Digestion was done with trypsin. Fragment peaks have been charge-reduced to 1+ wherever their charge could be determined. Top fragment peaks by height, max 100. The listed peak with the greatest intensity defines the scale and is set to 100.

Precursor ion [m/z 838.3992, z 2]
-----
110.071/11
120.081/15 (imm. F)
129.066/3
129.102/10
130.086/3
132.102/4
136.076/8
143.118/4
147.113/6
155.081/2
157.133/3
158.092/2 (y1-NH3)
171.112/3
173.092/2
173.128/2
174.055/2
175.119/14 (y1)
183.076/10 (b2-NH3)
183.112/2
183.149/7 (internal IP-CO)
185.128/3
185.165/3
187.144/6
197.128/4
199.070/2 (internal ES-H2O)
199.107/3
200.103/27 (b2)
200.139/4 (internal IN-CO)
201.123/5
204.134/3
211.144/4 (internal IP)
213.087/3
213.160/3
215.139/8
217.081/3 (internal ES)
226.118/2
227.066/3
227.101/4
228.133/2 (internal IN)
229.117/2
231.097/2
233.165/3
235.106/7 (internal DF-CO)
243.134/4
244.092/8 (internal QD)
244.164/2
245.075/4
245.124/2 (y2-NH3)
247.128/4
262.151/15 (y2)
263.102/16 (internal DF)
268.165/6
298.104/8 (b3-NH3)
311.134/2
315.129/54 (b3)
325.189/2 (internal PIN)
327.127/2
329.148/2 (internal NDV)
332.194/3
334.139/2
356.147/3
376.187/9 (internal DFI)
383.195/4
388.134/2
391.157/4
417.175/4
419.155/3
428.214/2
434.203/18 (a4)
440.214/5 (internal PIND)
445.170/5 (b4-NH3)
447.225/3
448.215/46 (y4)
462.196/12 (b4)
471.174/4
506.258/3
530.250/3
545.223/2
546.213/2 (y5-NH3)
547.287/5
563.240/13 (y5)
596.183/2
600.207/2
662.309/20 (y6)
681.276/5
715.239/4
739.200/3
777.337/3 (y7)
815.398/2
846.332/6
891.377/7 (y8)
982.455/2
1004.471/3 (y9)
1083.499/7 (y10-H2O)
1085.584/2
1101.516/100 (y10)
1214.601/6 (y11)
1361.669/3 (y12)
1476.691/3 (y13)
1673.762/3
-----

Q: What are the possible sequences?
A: AQDFIPINDVN[Deamidated]GESR [0.99]

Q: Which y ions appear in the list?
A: y1, y2, y4, y5, y6, y7, y8, y9, y10, y11, y12 and y13.

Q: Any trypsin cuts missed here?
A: It has none.

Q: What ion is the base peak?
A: Ion: y10. m/z: 1101.516. Corresponds to the last 10 residues (PINDVNGESR), charge 1+.

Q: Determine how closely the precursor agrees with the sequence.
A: The calculated value is m/z 838.3997, and the resulting error is -0.6 ppm.